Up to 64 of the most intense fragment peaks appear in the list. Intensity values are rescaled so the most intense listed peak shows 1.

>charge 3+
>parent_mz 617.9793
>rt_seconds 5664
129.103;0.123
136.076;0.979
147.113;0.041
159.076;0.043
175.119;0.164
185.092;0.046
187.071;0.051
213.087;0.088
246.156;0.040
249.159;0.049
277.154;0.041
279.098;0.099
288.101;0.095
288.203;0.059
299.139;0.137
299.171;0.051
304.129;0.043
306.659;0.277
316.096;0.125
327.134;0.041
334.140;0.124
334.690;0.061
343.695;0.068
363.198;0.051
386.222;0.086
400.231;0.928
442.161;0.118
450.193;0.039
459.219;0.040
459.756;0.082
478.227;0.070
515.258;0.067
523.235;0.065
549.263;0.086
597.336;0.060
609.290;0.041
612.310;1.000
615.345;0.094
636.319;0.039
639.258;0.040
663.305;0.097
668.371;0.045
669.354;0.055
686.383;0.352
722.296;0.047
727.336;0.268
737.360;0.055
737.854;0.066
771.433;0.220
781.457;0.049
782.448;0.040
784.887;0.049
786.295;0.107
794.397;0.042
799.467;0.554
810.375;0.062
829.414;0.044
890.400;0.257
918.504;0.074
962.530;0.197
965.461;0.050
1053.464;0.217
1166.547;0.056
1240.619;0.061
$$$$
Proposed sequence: KVTANTAIYYDPDPQR
Probability correct: 99%
Mods: none; Monoisotopic mass: 1850.9163 Da; Matched intensity: 73%; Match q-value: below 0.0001; Precursor neutral mass: 1850.916 Da; Residues the ladder does not order: K1-T6, P14-Q15
Fragment ions:
- 136.076: imm Y
- 175.119: y1
- 185.092: DP-CO internal
- 213.087: DP internal
- 249.159: IY-CO internal
- 277.154: IY internal
- 279.098: YD internal
- 299.139: YY-CO internal
- 299.171: b6-H2O++
- 306.659: y5++
- 327.134: YY internal
- 334.690: b7-H2O++
- 343.695: b7++
- 400.231: y3
- 442.161: YYD internal
- 515.258: y4
- 597.336: b6-H2O
- 612.310: y5
- 615.345: b6
- 668.371: b7-H2O
- 686.383: b7
- 727.336: y6
- 781.457: b8-H2O
- 782.448: b8-NH3
- 799.467: b8
- 890.400: y7
- 962.530: b9
- 1053.464: y8
- 1166.547: y9
- 1240.619: b11

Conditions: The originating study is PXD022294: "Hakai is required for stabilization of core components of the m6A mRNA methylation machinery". Species of origin: Drosophila melanogaster. Sample details: strain: S2R+; material: cells; genotype: control knockdown (lacZ dsRNA). The protease here was trypsin. Acquired on Q Exactive Plus with HCD.